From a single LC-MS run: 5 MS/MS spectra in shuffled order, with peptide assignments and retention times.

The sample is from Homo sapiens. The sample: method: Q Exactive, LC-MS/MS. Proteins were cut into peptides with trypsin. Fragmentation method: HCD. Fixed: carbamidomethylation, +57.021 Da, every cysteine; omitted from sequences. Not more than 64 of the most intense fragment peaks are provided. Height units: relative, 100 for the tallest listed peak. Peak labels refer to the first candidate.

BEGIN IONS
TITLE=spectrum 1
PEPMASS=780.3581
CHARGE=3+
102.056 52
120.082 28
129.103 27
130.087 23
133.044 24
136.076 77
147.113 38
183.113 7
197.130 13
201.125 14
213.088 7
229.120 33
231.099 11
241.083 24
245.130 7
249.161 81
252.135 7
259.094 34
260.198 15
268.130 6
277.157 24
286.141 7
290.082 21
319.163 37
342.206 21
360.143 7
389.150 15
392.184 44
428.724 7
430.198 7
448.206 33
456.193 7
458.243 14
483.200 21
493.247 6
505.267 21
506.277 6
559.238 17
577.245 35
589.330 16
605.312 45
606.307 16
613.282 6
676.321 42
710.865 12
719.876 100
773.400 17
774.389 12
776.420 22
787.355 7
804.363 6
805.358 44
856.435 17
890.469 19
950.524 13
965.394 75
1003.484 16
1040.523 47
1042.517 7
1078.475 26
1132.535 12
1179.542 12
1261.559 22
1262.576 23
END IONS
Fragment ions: 147.113 y1 | 319.163 y3 | 448.206 y4 | 577.245 y5 | 676.321 y6 | 805.358 y7 | 965.394 y8 | 483.200 y8^2 | 1078.475 y9 | 245.130 b2 | 605.312 b5 | 773.400 b7 | 1003.484 b9 | 1132.535 b10 | 129.103 y1-H2O | 130.087 y1-NH3 | 430.198 y4-H2O | 559.238 y5-H2O | 787.355 y7-H2O | 856.435 b8-H2O | 360.143 internal-TEE | 389.150 internal-CQ[+0.9840]V | 458.243 internal-PVFN | 102.056 imm. E | 120.082 imm. F | 133.044 imm. C(cam)
Peptide: FPVFNPATEEELCQ[+0.9840]VEEGDK
Conf.: 0.99
RT (min): 175.5

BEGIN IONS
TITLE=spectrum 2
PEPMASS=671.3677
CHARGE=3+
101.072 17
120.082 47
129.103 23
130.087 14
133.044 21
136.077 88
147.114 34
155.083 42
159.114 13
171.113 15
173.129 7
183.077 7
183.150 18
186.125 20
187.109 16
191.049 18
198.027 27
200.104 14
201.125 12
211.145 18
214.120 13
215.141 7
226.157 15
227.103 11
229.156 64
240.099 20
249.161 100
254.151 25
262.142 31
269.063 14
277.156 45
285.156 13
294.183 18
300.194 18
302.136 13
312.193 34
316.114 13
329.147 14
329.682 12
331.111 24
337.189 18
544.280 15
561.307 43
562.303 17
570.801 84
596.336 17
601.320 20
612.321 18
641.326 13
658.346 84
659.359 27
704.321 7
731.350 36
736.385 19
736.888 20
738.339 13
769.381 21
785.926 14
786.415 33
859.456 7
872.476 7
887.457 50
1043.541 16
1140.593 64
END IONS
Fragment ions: 147.114 y1 | 262.142 y2 | 601.320 y5 | 887.457 y8 | 1043.541 y10 | 1140.593 y11 | 570.801 y11^2 | 277.156 b2 | 561.307 b5 | 129.103 y1-H2O | 130.087 y1-NH3 | 769.381 y7-NH3 | 612.321 y12-H2O^2 | 859.456 y17-H2O^2 | 544.280 b5-NH3 | 641.326 b6-NH3 | 249.161 a2 | 155.083 internal-PG | 171.113 internal-LG | 173.129 internal-VT-CO | 183.150 internal-PL-CO | 201.125 internal-VT | 211.145 internal-PL | 215.141 internal-LT | 227.103 internal-PQ[+0.9840] | 254.151 internal-PGV | 285.156 internal-LGN | 294.183 internal-PLT-H2O | 312.193 internal-PLT | 101.072 imm. Q | 136.077 imm. Y
Peptide: YILGNPLTPGVTQGPQ[+0.9840]IDK
Conf.: 0.99
RT (min): 152.7

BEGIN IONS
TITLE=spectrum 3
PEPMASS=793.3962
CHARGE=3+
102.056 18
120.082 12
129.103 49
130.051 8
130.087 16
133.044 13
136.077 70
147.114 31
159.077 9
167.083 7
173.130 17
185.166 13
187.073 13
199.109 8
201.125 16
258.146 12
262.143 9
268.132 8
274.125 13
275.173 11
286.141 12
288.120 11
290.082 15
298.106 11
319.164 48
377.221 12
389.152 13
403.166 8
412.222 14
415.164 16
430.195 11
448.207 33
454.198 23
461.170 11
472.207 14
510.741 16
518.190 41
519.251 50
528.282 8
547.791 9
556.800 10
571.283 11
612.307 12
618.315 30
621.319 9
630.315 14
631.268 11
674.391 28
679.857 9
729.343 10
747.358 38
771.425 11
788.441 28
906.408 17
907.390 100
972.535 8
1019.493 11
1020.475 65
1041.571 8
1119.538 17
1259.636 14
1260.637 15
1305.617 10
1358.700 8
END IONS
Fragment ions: 147.114 y1 | 262.143 y2 | 319.164 y3 | 448.207 y4 | 618.315 y6 | 747.358 y7 | 907.390 y8 | 454.198 y8^2 | 1020.475 y9 | 510.741 y9^2 | 1119.538 y10 | 1305.617 y12 | 377.221 b3 | 674.391 b6 | 788.441 b7 | 1259.636 b12 | 1358.700 b13 | 679.857 b13^2 | 129.103 y1-H2O | 130.087 y1-NH3 | 430.195 y4-H2O | 729.343 y7-H2O | 528.282 b10-H2O^2 | 556.800 b11-H2O^2 | 621.319 b12-H2O^2 | 159.077 internal-TG | 173.130 internal-TV-CO | 187.073 internal-GE | 199.109 internal-PT | 201.125 internal-TV | 268.132 internal-PST-H2O | 274.125 internal-IC | 286.141 internal-PST | 288.120 internal-TGE | 290.082 internal-CQ[+0.9840] | 389.152 internal-CQ[+0.9840]V | 403.166 internal-ICQ[+0.9840] | 412.222 internal-PTVN | 472.207 internal-PSTGE | 102.056 imm. E | 120.082 imm. F | 133.044 imm. C(cam) | 1260.637 b12+i
Peptide: KTFPTVNPSTGEVICQ[+0.9840]VAEGDK
Conf.: 0.99
RT (min): 132.8

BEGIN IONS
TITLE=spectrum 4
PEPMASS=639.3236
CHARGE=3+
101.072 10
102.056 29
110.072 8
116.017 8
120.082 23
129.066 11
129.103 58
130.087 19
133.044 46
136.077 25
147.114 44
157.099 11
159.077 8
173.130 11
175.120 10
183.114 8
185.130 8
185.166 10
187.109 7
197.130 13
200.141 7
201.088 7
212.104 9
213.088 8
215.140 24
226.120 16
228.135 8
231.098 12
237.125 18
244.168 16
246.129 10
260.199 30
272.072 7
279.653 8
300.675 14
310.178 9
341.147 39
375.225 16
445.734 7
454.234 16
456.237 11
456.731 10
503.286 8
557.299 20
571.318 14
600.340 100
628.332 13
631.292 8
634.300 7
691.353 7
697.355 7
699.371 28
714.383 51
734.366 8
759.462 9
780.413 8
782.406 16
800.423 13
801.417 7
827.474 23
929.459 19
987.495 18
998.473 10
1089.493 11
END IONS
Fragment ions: 147.114 y1 | 260.199 y2 | 375.225 y3 | 503.286 y4 | 600.340 y5 | 300.675 y5^2 | 714.383 y6 | 827.474 y7 | 987.495 y8 | 200.141 b2 | 571.318 b5 | 628.332 b6 | 699.371 b7 | 800.423 b8 | 929.459 b9 | 1089.493 b10 | 129.103 y1-H2O | 130.087 y1-NH3 | 697.355 y6-NH3 | 183.114 b2-NH3 | 782.406 b8-H2O | 456.237 b9-H2O^2 | 129.066 internal-GA | 201.088 internal-AQ[+0.9840] | 212.104 internal-NP | 213.088 internal-TE-H2O | 226.120 internal-PQ | 228.135 internal-LN | 231.098 internal-TE | 341.147 internal-PQD | 454.234 internal-PQDL | 101.072 imm. Q | 102.056 imm. E | 133.044 imm. C(cam)
Peptide: KAQ[+0.9840]ELGATECLNPQDLK
Conf.: 0.99
RT (min): 85.1

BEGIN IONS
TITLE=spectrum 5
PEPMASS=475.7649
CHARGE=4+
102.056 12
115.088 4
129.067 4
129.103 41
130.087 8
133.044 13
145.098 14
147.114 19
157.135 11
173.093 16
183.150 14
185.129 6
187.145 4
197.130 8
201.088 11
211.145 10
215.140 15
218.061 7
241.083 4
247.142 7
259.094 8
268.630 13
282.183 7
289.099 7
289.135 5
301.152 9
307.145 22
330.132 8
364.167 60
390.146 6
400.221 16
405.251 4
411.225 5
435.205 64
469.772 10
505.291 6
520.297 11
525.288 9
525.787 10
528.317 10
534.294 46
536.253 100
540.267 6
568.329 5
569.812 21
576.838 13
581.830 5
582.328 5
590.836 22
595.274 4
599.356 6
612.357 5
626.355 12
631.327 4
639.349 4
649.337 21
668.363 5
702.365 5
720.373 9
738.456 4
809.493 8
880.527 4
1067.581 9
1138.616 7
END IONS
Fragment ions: 147.114 y1 | 307.145 y2 | 364.167 y3 | 435.205 y4 | 536.253 y5 | 268.630 y5^2 | 649.337 y6 | 720.373 y7 | 301.152 b3 | 400.221 b4 | 528.317 b5 | 738.456 b7 | 809.493 b8 | 405.251 b8^2 | 469.772 b9^2 | 1067.581 b10 | 534.294 b10^2 | 590.836 b11^2 | 626.355 b12^2 | 129.103 y1-H2O | 130.087 y1-NH3 | 289.135 y2-H2O | 631.327 y6-H2O | 702.365 y7-H2O | 525.288 b10-H2O^2 | 581.830 b11-H2O^2 | 582.328 b11-NH3^2 | 129.067 internal-AG | 145.098 internal-TA-CO | 157.135 internal-LA-CO | 173.093 internal-TA | 183.150 internal-PL-CO | 185.129 internal-LA | 187.145 internal-IT-CO | 197.130 internal-IT-H2O | 201.088 internal-AE | 211.145 internal-PL | 215.140 internal-IT | 218.061 internal-GC | 241.083 internal-EQ[+0.9840]-H2O | 259.094 internal-EQ[+0.9840] | 282.183 internal-PLA | 289.099 internal-AGC | 330.132 internal-AEQ[+0.9840] | 390.146 internal-TAGC | 411.225 internal-PLAE | 540.267 internal-PLAEQ[+0.9840] | 102.056 imm. E | 133.044 imm. C(cam) | 525.787 b10-H2O^2+i
Peptide: KGDVKPLAEQ[+0.9840]IAITAGCK
Conf.: 0.99
RT (min): 95.5